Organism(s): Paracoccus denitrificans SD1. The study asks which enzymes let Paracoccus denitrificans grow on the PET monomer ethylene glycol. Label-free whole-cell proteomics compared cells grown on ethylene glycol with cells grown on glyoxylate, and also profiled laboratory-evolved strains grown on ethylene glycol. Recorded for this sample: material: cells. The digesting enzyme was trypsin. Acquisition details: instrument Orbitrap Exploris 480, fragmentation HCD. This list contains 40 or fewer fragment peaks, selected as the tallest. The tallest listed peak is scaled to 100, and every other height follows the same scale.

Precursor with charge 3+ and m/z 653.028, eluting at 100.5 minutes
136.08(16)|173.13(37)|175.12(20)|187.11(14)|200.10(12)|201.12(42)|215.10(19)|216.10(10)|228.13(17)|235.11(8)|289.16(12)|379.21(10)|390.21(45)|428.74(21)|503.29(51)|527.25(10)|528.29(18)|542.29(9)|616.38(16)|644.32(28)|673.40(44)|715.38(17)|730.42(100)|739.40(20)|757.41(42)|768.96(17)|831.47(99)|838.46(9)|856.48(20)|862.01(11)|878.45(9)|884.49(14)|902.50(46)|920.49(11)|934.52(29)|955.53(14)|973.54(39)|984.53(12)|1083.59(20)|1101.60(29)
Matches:
1. VTGSALDLVQAATGGLLTNR, confident, 99%
Explained intensity: 79% | Bonds covered: 14 of 19 | Taxon: Paracoccus denitrificans
Assignments: 173.13 [a2], 175.12 [y1], 200.10 [int(QA)], 201.12 [b2], 216.10 [int(TN)], 228.13 [int(VQ)], 289.16 [y2], 390.21 [y3], 503.29 [y4], 542.29 [y11-18(2+)], 616.38 [y5], 644.32 [b7], 673.40 [y6], 730.42 [y7], 739.40 [b8-18], 757.41 [b8], 831.47 [y8], 838.46 [b9-18], 856.48 [b9], 884.49 [y9-18], 902.50 [y9], 955.53 [y10-18], 973.54 [y10], 984.53 [b10], 1083.59 [y11-18], 1101.60 [y11]